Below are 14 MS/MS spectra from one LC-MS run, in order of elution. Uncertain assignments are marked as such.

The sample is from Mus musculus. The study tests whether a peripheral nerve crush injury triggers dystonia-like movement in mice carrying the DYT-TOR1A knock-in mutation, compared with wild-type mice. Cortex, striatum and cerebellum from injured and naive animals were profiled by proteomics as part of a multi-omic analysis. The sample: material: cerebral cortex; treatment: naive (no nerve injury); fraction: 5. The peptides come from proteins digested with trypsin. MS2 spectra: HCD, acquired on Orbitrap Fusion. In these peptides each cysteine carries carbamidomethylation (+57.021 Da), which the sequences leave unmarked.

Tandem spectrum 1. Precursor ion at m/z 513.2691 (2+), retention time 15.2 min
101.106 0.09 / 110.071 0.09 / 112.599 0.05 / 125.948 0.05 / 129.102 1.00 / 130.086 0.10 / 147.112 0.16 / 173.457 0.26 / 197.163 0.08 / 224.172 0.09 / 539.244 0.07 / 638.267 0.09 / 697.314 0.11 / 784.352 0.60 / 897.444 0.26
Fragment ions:
y1	147.112
y5	539.244
y7	697.314
y8	784.352
y9	897.444
y1-H2O	129.102
y1-NH3	130.086
b2-H2O	224.172
a1	101.106
Sequence: KLSSAM[+31.9898]SAAK, medium

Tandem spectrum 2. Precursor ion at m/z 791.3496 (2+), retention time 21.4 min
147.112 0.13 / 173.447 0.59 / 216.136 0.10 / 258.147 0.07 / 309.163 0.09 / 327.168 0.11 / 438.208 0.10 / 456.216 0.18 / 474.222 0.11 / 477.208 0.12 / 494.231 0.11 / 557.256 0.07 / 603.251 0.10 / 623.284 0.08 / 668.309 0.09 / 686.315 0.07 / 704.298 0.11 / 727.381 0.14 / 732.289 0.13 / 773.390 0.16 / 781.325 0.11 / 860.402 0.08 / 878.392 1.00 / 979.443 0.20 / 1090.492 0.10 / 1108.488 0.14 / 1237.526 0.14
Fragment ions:
y1	147.112
y3	494.231
y6	781.325
y7	878.392
y8	979.443
y9	1108.488
y10	1237.526
b4	474.222
b5	603.251
b6	704.298
y2-H2O	258.147
b3-H2O	327.168
b4-H2O	456.216
int SK	216.136
int PGTEW[+31.9898]E	732.289
Sequence: ESKEETPGTEW[+31.9898]EK, fairly high

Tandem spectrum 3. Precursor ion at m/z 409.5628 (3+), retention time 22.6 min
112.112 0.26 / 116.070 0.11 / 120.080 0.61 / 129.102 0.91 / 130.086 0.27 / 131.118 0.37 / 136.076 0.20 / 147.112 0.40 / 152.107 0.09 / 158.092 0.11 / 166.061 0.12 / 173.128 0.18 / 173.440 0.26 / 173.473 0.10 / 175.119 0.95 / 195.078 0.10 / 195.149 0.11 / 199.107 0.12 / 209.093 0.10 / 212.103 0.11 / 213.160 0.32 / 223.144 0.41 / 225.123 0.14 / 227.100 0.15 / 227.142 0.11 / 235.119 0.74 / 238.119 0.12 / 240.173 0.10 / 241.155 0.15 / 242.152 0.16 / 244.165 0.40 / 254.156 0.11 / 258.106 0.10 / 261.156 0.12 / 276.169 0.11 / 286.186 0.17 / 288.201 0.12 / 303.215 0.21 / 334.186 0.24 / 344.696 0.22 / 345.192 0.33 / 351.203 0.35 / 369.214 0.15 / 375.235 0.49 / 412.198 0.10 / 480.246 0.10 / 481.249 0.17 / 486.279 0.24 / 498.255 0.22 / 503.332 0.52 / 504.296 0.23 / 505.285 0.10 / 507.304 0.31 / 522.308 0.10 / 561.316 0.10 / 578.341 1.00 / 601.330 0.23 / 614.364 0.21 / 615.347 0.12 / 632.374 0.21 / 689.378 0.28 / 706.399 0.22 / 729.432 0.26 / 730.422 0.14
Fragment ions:
y1	147.112
y2	303.215
y4	503.332
y5	632.374
y6	729.432
b2	241.155
b3	369.214
b4	498.255
y1-H2O	129.102
y1-NH3	130.086
y2-NH3	286.186
y5-H2O	614.364
y5-NH3	615.347
b2-H2O	223.144
b3-H2O	351.203
b4-H2O	480.246
a1	112.112
a2	213.160
Sequence: [+26.0157]-LTQEPESIRK, fairly high

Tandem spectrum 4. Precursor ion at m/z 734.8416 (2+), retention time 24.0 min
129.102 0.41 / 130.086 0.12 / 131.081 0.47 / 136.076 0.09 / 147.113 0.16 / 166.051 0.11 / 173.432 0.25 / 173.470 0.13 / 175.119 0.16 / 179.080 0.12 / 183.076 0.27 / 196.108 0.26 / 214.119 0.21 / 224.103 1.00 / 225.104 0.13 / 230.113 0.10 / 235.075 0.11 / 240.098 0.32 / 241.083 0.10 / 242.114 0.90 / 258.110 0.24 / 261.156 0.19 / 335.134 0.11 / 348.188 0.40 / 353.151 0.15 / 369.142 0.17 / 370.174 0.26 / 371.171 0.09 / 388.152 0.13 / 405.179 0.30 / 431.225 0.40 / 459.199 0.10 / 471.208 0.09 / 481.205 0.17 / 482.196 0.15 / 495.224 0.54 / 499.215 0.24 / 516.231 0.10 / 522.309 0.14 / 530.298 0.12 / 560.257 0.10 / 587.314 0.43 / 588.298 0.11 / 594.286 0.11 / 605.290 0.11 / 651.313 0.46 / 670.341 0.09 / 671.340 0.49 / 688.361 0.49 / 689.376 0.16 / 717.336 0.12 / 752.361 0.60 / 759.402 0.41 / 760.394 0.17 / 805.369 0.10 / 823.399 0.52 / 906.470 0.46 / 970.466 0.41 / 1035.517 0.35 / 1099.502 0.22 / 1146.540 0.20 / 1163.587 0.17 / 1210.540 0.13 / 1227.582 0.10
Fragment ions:
y1	147.113
y2	261.156
y3	348.188
y4	495.224
y5	594.286
y6	651.313
y7	752.361
y8	823.399
y9	970.466
y10	1099.502
b2	242.114
b3	370.174
b4	499.215
y1-H2O	129.102
y1-NH3	130.086
y4-CH4SO	431.225
y6-CH4SO	587.314
y7-CH4SO	688.361
y8-CH4SO	759.402
y9-CH4SO	906.470
y10-CH4SO	1035.517
y11-NH3	1210.540
b2-H2O	224.103
b4-H2O	481.205
a2	214.119
int ATG	230.113
int M[+15.9949]S	235.075
int QE-H2O	240.098
int QE	258.110
int QEF	405.179
Sequence: [+42.0106]-AQQEFATGVM[+15.9949]SNK, medium

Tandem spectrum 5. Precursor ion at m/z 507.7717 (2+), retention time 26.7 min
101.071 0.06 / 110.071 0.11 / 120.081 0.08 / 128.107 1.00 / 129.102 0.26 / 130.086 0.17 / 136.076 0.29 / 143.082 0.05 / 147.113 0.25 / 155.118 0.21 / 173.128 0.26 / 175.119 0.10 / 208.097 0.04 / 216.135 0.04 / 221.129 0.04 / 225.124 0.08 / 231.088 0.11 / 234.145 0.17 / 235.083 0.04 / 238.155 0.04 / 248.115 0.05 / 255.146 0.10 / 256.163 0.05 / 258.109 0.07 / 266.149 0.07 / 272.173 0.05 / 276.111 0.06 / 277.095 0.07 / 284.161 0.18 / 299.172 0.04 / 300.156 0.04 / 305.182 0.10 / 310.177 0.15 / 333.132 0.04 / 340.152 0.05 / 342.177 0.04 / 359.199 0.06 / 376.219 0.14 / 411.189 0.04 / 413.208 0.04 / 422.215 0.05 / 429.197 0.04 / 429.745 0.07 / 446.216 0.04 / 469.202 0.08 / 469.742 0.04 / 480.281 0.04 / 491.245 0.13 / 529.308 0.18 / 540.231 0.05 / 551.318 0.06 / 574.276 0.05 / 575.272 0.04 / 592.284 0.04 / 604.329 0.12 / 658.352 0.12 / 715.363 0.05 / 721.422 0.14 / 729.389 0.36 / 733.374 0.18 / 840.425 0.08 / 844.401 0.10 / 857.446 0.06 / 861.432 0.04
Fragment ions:
y1	147.113
y2	310.177
y4	480.281
y5	551.318
y7	721.422
y8²⁺	429.745
b6	592.284
y1-H2O	129.102
y1-NH3	130.086
b2-H2O	276.111
b2-NH3	277.095
b3-H2O	333.132
b4-H2O	446.216
b6-H2O	574.276
int GIAG	299.172
Imm-H	110.071
Imm-Y	136.076
Sequence: [+42.0106]-NHGIAGLYK, fairly high

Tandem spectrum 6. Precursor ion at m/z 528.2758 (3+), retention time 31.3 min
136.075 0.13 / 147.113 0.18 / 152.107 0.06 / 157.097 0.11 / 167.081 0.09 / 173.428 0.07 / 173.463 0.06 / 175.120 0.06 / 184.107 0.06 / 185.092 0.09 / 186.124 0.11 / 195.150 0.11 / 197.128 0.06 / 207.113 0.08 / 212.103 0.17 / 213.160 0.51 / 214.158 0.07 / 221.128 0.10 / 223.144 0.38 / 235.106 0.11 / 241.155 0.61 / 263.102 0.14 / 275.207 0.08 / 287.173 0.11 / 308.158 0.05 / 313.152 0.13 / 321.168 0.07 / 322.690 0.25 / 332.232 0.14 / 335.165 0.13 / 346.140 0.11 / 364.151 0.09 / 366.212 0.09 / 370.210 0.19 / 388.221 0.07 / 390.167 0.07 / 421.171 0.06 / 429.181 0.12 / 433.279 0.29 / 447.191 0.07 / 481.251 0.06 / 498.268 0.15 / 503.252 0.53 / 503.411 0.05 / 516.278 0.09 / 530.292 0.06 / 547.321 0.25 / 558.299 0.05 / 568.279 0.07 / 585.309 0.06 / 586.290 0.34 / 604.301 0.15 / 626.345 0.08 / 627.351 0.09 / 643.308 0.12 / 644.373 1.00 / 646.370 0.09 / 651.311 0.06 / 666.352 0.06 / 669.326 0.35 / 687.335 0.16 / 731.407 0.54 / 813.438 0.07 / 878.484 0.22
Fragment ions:
y1	147.113
y2	275.207
y3	332.232
y4	433.279
y5	547.321
y6	644.373
y6²⁺	322.690
y7	731.407
y7²⁺	366.212
y8	878.484
b2	241.155
b3	388.221
b4	503.252
b5	604.301
y5-NH3	530.292
y6-NH3	627.351
y9-H2O²⁺	481.251
b2-H2O	223.144
b3-H2O	370.210
b5-H2O	586.290
b6-H2O	687.335
a2	213.160
int SP-CO	157.097
int SP-H2O	167.081
int PN-CO	184.107
int SP	185.092
int GK	186.124
int PN	212.103
int FD	263.102
int TGK	287.173
int PNT	313.152
int TFD-H2O	346.140
int TFD	364.151
int PNTGK	498.268
Sequence: [+26.0157]-LTFDTTFSPNTGKK, fairly high

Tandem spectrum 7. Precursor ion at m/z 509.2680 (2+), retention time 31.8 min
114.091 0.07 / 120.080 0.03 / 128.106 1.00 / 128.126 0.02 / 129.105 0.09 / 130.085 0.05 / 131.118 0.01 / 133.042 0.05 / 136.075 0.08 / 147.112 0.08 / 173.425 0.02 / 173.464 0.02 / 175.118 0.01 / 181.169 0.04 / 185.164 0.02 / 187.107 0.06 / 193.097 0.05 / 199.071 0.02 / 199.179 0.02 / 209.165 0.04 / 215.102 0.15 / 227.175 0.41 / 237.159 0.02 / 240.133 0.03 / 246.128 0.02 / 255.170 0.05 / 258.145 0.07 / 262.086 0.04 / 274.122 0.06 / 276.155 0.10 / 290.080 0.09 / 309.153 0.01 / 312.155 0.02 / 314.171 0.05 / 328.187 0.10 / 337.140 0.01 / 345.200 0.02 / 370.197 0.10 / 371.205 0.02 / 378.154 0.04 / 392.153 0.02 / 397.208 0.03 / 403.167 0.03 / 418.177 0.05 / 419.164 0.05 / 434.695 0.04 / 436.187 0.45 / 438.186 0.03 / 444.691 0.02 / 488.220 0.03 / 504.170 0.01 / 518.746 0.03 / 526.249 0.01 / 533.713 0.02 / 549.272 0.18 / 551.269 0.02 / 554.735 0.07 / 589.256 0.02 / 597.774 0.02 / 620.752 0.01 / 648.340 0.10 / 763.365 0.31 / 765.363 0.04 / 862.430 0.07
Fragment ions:
y1	147.112
y2	276.155
y3	436.187
y4	549.272
y5	648.340
y6	763.365
y7	862.430
b2	255.170
b3	370.197
y1-NH3	130.085
y2-H2O	258.145
y3-H2O	418.177
y3-NH3	419.164
b2-H2O	237.159
a1	128.106
a2	227.175
int VD-CO	187.107
int VD	215.102
int IC-CO	246.128
int CE-CO	262.086
int IC	274.122
int CE	290.080
int VDV	314.171
int DVI	328.187
int ICE	403.167
int DVIC	488.220
Imm-C(cam)	133.042
Sequence: [+42.0106]-LVDVICEK, fairly high

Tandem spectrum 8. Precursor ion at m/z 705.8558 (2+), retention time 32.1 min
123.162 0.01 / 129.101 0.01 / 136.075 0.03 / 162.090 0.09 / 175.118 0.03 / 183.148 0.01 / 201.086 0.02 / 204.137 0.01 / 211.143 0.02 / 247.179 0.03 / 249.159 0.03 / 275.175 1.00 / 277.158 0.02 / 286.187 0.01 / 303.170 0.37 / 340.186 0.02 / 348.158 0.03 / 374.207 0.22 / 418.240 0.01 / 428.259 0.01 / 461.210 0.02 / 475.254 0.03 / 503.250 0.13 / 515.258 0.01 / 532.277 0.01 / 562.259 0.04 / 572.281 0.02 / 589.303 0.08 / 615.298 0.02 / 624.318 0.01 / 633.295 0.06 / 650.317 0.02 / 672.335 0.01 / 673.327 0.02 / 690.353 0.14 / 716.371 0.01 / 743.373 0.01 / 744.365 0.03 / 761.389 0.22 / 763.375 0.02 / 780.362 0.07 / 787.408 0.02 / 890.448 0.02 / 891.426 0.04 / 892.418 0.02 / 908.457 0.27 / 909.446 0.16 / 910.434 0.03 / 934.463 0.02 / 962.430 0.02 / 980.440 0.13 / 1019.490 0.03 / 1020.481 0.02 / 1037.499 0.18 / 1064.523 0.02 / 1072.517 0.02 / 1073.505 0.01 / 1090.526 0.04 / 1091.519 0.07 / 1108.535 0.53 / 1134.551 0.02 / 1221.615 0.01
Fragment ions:
y3	418.240
y5	589.303
y6	690.353
y7	761.389
y8	908.457
y9	1037.499
y10	1108.535
y11	1221.615
b2	303.170
b3	374.207
b4	503.250
b5	650.317
y1-H2O	129.101
y2-NH3	286.187
y4-NH3	515.258
y5-NH3	572.281
y6-H2O	672.335
y6-NH3	673.327
y7-H2O	743.373
y7-NH3	744.365
y8-H2O	890.448
y8-NH3	891.426
y9-H2O	1019.490
y9-NH3	1020.481
y10-H2O	1090.526
y10-NH3	1091.519
a1	162.090
a2	275.175
a4	475.254
int AE	201.086
int AEF	348.158
Imm-Y	136.075
Sequence: [+26.0157]-YLAEFATGNDRK, fairly high

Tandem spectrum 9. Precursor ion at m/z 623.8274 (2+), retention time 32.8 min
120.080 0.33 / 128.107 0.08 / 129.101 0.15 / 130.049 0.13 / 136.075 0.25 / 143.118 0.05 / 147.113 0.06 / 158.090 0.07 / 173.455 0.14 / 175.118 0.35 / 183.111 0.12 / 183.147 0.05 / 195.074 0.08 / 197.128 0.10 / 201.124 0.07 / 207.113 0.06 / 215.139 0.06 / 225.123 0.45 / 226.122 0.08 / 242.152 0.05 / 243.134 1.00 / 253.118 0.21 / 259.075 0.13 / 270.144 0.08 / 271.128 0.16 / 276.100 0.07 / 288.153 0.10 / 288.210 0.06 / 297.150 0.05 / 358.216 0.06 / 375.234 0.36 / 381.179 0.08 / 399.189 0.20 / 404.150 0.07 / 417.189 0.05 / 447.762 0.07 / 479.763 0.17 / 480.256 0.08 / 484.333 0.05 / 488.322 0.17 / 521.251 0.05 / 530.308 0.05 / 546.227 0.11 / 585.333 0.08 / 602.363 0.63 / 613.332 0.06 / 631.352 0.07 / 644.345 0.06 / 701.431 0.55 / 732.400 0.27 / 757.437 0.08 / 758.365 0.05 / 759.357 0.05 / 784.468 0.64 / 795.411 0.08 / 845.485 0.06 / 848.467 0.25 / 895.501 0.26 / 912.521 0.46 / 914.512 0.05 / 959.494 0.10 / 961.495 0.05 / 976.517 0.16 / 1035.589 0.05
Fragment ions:
y1	175.118
y3	375.234
y4	488.322
y5	602.363
y6	701.431
y7	848.467
y8	976.517
b2	271.128
b3	399.189
b4	546.227
y1-NH3	158.090
y5-NH3	585.333
y7-CH4SO	784.468
y8-CH4SO	912.521
y8-NH3	959.494
y8-H2O²⁺	479.763
y8-NH3²⁺	480.256
b2-H2O	253.118
b3-H2O	381.179
a1	130.049
a2	243.134
int IS-H2O	183.111
int IS	201.124
int LQ	242.152
int QM[+15.9949]	276.100
Sequence: [+42.0106]-DLQM[+15.9949]VNISLR, medium

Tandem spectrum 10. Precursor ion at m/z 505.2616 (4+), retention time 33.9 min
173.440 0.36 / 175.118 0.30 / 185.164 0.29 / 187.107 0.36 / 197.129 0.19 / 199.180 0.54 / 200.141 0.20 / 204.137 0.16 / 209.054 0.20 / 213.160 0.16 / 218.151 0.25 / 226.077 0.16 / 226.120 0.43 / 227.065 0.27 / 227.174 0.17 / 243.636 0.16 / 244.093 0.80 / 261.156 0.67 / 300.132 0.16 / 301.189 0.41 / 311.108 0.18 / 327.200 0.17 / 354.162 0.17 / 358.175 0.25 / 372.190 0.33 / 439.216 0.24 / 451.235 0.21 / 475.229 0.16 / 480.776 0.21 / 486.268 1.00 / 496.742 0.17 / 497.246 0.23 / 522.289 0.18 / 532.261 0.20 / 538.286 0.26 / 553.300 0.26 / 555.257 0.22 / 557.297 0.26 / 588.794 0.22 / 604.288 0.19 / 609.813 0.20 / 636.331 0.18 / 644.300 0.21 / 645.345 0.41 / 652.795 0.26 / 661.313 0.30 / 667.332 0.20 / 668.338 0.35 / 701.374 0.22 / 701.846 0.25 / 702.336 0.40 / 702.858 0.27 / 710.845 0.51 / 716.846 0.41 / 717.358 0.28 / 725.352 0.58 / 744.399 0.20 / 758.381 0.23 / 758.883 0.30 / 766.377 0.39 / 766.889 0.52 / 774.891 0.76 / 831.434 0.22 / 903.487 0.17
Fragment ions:
y2	261.156
y4	486.268
y4²⁺	243.636
y5	557.297
y9²⁺	555.257
y11²⁺	668.338
y12²⁺	725.352
y13²⁺	774.891
y14²⁺	831.434
b2	244.093
b11²⁺	667.332
b13²⁺	766.889
y3-NH3	372.190
y12-NH3²⁺	716.846
y13-NH3²⁺	766.377
b2-NH3	227.065
b13-NH3²⁺	758.381
b13-NH3²⁺ 13C	758.883
Sequence: DQLIVNLLKEEQAPQNK, carrying a calcium ion in place of two protons (+37.947 Da) at an undetermined site, fairly high

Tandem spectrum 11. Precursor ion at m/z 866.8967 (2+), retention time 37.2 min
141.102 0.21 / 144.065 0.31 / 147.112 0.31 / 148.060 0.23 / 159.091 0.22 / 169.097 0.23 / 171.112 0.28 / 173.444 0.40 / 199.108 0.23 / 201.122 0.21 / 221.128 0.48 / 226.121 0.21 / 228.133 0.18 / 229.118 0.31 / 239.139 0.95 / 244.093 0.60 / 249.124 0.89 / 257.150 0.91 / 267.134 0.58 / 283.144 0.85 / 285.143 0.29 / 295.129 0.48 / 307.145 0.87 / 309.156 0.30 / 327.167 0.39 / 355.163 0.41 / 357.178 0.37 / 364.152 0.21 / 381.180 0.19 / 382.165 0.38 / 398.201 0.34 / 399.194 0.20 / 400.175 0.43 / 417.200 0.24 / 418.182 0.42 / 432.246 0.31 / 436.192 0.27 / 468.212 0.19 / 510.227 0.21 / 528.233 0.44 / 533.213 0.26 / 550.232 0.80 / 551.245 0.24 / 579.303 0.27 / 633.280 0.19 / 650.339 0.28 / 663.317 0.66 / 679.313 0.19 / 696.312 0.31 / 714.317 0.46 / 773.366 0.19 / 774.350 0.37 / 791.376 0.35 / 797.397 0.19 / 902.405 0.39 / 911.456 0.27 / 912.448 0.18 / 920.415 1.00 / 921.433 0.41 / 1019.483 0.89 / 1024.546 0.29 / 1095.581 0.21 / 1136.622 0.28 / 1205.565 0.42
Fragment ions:
y1	147.112
y2	307.145
y3	436.192
y4	550.232
y5	663.317
y6	791.376
y7	920.415
y8	1019.483
y9	1205.565
b2	285.143
b3	400.175
b4	528.233
b5	714.317
y3-H2O	418.182
y4-NH3	533.213
y6-H2O	773.366
y6-NH3	774.350
y7-H2O	902.405
b2-H2O	267.134
b3-H2O	382.165
b4-H2O	510.227
b5-H2O	696.312
a1	144.065
a2	257.150
int LN	228.133
int LD	229.118
int DQ	244.093
int LDQ	357.178
Imm-W	159.091
Sequence: [+42.0106]-ELDQWVEQLNECK, fairly high

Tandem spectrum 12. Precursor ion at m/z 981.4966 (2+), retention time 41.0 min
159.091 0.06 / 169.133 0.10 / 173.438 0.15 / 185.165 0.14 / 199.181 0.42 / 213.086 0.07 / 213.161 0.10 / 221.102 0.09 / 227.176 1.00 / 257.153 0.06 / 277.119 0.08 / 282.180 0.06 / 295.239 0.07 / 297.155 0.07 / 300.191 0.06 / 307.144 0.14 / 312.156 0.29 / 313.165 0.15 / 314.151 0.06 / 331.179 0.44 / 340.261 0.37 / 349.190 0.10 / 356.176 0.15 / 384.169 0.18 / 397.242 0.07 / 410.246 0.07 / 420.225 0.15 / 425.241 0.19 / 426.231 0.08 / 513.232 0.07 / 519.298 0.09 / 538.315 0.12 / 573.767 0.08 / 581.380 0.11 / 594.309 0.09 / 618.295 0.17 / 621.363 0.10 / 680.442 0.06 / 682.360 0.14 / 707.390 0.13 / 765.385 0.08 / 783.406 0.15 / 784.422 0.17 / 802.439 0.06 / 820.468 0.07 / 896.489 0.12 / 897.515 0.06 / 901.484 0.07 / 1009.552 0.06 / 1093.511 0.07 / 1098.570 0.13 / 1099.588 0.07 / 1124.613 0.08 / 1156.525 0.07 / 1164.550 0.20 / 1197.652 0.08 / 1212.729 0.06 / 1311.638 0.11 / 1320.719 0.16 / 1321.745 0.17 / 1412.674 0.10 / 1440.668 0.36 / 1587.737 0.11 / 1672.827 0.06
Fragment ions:
y2	307.144
y5	618.295
b2	221.102
b3	384.169
b5	594.309
b6	707.390
b7	820.468
b9	1098.570
b10	1197.652
a3	356.176
Sequence: [+26.0157]-HGYPLILYDVFPDVCK, very low

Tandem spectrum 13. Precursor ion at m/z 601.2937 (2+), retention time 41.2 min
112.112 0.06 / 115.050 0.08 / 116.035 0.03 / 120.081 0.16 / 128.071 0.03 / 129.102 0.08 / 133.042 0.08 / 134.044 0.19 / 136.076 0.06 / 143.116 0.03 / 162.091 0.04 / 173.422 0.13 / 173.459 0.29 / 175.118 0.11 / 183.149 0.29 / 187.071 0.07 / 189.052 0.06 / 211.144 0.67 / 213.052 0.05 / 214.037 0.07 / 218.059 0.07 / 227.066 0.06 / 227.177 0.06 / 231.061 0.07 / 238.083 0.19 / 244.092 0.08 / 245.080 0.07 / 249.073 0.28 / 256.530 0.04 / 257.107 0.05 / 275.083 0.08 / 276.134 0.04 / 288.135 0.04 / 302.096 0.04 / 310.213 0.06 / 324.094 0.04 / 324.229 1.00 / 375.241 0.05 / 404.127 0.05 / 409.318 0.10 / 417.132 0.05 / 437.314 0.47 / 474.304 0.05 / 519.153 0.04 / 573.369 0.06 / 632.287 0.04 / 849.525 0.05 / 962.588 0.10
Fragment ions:
y1	134.044
y2	249.073
b2	211.144
b3	324.229
b4	437.314
y1-H2O	116.035
y2-H2O	231.061
y4-H2O	417.132
a2	183.149
a4	409.318
int GG	115.050
int GE	187.071
int CG	218.059
int ED-H2O	227.066
int LL	227.177
int GGE	244.092
int ED	245.080
int CGG	275.083
int CGGE	404.127
Imm-C(cam)	133.042
Sequence: [+26.0157]-ALLLLCGGEDD, fairly high

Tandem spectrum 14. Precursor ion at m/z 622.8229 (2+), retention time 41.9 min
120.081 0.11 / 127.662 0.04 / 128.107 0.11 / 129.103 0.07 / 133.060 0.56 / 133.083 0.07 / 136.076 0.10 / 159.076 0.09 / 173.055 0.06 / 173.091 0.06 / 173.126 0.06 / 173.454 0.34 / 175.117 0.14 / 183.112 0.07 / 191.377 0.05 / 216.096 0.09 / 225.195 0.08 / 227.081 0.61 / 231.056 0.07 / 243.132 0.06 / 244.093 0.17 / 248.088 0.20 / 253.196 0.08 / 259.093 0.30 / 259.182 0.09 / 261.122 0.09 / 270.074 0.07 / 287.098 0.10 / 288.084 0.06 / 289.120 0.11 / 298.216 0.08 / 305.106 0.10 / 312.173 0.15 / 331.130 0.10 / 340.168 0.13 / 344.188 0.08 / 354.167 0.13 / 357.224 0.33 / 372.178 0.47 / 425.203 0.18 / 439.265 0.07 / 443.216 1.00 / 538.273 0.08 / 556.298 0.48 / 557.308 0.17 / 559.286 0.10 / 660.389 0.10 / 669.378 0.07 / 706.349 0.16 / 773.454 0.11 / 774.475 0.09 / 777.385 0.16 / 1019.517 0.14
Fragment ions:
y1	133.060
y2	248.088
y3	305.106
b2	259.093
b3	372.178
b4	443.216
b5	556.298
b6	669.378
y3-H2O	287.098
y3-NH3	288.084
b3-H2O	354.167
b4-H2O	425.203
a3	344.188
int SA	159.076
int GD	173.055
int SAG	216.096
int AGD	244.093
Sequence: [+42.0106]-TDLALILSAGDN, fairly high